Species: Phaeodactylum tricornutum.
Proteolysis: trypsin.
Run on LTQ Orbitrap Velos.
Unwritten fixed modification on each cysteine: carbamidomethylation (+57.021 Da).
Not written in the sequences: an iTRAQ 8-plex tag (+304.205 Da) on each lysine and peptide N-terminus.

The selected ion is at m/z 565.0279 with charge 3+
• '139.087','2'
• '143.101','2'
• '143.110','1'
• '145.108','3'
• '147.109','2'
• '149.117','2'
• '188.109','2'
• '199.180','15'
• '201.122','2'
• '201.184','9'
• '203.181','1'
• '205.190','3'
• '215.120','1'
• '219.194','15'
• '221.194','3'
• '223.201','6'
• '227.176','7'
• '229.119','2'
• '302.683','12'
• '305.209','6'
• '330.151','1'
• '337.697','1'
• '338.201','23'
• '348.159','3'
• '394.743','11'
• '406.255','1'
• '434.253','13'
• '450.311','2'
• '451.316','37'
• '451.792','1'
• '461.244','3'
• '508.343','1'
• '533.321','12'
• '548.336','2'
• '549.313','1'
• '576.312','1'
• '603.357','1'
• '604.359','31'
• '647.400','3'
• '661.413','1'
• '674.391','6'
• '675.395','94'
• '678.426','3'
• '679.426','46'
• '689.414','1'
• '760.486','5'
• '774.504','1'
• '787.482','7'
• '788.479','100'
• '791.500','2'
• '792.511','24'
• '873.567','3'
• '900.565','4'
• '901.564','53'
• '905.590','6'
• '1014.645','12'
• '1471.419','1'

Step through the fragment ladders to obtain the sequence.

The uncharged mass of the precursor at m/z 565.0279 (3+) is 1692.062 Da.

y series | from C-terminus | start H2O + H+ (19.018):
y1 451.316: +432.298 = K(+304.21)
y3 679.426: +228.110 = possibly D + L/I, or E + V, or M + P
y4 792.511: +113.085 = L/I
y5 905.590: +113.079 = L/I
Last y -> MH+ (whole peptide): 787.48 = an unread stretch

b ladder as read from the N-terminus, with a proton (1.007) as the base:
b1 434.253: +433.246 = E with the terminal +304.21
b2 533.321: +99.068 = V
b3 604.359: +71.038 = A
b4 675.395: +71.036 = A
b5 788.479: +113.084 = L/I
b6 901.564: +113.085 = L/I
b7 1014.645: +113.081 = L/I
The gap from the last b ion to the whole peptide (MH+, less water) is 660.41, which corresponds to an unread stretch

So far the sequence reads EVAALLL[gap 228.110]K, with masses in place of the unread parts. L stands for leucine or isoleucine, which have the same mass.

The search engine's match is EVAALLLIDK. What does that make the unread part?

Gap 228.110 -> ID (228.111)
Its calculated mass is 1692.065 Da, and the precursor gives 1692.062.

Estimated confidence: 99%
Assignments:
199.180 int(LL-CO)
201.122 int(ID-CO)
227.176 int(LL)
229.119 int(ID)
305.209 cleaved tag
406.255 a1+
434.253 b1+
451.316 y1+
533.321 b2+
548.336 y2-H2O+
549.313 y2-NH3+
604.359 b3+
647.400 a4+
661.413 y3-H2O+
675.395 b4+
679.426 y3+
760.486 a5+
774.504 y4-H2O+
788.479 b5+
792.511 y4+
873.567 a6+
901.564 b6+
905.590 y5+
1014.645 b7+